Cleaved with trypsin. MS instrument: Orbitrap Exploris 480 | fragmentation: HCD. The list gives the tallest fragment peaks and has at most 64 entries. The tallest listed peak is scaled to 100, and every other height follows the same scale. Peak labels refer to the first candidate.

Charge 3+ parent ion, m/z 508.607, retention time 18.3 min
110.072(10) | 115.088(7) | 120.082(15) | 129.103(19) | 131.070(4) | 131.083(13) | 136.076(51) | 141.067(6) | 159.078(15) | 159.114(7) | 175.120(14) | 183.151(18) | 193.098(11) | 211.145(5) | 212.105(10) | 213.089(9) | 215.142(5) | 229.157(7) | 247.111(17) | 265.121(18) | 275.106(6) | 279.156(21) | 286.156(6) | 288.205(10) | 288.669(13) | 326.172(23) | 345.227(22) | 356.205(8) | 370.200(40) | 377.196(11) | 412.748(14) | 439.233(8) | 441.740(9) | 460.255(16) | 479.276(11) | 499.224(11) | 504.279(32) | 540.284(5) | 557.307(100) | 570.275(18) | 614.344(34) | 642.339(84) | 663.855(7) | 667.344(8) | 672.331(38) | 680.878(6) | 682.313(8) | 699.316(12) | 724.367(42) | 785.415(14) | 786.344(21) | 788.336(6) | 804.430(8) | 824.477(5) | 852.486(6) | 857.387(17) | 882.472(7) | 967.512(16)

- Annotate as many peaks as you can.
  175.120: y(1)+
345.227: y(3)+
460.255: y(4)+
557.307: y(5)+
279.156: y(5)++
672.331: y(6)+
785.415: y(7)+
882.472: y(8)+
441.740: y(8)++
680.878: y(13)++
377.196: b(3)+
286.156: b(5)++
642.339: b(6)+
370.200: b(7)++
852.486: b(8)+
967.512: b(9)+
540.284: y(5)-NH3+
193.098: a(2)+
614.344: a(6)+
183.151: internal-PI-CO
211.145: internal-PI
213.089: internal-DP
326.172: internal-PID
136.076: Y immonium

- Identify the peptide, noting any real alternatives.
  YGRPPAPIDPDVAR
Confidence: 99%

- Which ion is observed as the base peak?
  The signal at m/z 557.307 is annotated y(5)+: the last 5 residues (PDVAR), charge 1+.

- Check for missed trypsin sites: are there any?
  Missed cleavages: none.